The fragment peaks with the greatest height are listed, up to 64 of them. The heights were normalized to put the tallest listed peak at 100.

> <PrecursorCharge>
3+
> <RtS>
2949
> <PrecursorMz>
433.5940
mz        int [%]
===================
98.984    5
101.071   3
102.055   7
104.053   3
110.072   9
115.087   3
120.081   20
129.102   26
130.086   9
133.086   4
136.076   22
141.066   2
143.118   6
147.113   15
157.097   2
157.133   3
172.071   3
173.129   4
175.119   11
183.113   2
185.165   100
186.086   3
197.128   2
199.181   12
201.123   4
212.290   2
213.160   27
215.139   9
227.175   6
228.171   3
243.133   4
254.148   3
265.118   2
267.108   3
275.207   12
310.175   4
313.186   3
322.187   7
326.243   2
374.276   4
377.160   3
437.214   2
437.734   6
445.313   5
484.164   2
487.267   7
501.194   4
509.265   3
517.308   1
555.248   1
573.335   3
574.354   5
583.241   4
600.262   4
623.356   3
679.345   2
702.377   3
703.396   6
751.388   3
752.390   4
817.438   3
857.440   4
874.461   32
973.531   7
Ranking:
1. VILVGNEEAVKK (confidence 99%)
Calculated monoisotopic mass: 1297.7606 Da
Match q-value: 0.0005
Observed mass: 1297.760 Da
Fragment ions:
  102.055 Imm-E
  129.102 y1-H2O
  130.086 y1-NH3
  147.113 y1
  157.097 VG internal
  172.071 GN internal
  185.165 a2
  199.181 IL-CO internal
  213.160 b2
  227.175 IL internal
  228.171 VK internal
  275.207 y2
  326.243 b3
  374.276 y3
  437.734 y8 2+
  445.313 y4
  487.267 y9 2+
  574.354 y5
  703.396 y6
  817.438 y7
  857.440 y8-NH3
  874.461 y8
  973.531 y9

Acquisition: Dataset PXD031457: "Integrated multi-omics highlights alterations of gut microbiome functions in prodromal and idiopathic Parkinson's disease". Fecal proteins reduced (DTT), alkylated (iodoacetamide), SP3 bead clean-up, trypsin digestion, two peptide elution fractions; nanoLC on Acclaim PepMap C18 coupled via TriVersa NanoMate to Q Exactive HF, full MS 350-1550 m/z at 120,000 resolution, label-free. Recorded for this sample: organism: human gut metagenome; material: feces. Cleavage enzyme: trypsin. The mass spectrometer was Q Exactive HF.